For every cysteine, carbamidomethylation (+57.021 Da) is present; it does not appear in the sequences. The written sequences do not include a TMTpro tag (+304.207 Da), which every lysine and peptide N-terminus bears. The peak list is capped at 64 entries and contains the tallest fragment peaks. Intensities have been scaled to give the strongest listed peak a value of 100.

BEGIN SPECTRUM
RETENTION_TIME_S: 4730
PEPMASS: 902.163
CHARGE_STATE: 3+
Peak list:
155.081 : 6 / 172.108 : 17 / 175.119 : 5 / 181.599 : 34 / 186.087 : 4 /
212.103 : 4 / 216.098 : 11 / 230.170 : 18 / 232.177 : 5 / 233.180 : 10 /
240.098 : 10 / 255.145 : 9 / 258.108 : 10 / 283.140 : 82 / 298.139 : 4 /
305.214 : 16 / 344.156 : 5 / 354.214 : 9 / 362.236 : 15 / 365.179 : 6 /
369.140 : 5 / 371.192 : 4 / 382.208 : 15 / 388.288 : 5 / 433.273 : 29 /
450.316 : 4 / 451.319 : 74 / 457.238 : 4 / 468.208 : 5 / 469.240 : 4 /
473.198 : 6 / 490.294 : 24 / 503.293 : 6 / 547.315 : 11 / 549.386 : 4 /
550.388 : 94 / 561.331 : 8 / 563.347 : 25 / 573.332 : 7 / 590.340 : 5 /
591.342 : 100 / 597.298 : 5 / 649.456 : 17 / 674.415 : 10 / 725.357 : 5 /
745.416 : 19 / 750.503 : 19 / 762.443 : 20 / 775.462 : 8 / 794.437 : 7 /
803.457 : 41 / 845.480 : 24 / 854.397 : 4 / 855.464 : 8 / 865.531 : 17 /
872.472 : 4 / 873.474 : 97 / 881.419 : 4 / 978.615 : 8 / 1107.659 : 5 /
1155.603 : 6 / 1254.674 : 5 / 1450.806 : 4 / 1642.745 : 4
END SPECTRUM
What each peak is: [(451.319, "y1+"), (550.388, "y2+"), (649.456, "y3+"), (750.503, "y4+"), (865.531, "y5+"), (978.615, "y6+"), (1107.659, "y7+"), (1450.806, "y10+"), (362.236, "b1+"), (433.273, "b2+"), (490.294, "b3+"), (591.342, "b4+"), (745.416, "b6+"), (873.474, "b7+"), (1155.603, "b10+"), (1254.674, "b11+"), (573.332, "b4-H2O+"), (855.464, "b7-H2O+"), (563.347, "a4+"), (845.480, "a7+"), (155.081, "internal-PG"), (186.087, "internal-GQ"), (216.098, "internal-SQ"), (240.098, "internal-QE-H2O"), (258.108, "internal-QE"), (283.140, "internal-PGQ"), (344.156, "internal-SQQ"), (371.192, "internal-QEL"), (382.208, "internal-PGQV"), (469.240, "internal-PGQVS"), (473.198, "internal-SQQE"), (597.298, "internal-PGQVSQ"), (305.214, "tag ion")]
First choice: GAGTPGQPGQVSQQELDTVVK (prob. 99%)
Modified residues: only the fixed ones | Formula: C104[13C]14H196N28[15N]4O39

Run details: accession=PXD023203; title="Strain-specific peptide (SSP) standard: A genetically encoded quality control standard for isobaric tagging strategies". The sample originates from Mus musculus. Experimental condition: material: liver; mixed channels: liver from 8 mouse strains (129S1/SvImJ, A/J, C57BL/6J, CAST/EiJ, NOD/ShiLtJ, NZO/HlLtJ, PWK/PhJ, WSB/EiJ). The proteins had been digested by trypsin. Instrument used: Orbitrap Eclipse. Fragmentation used: HCD.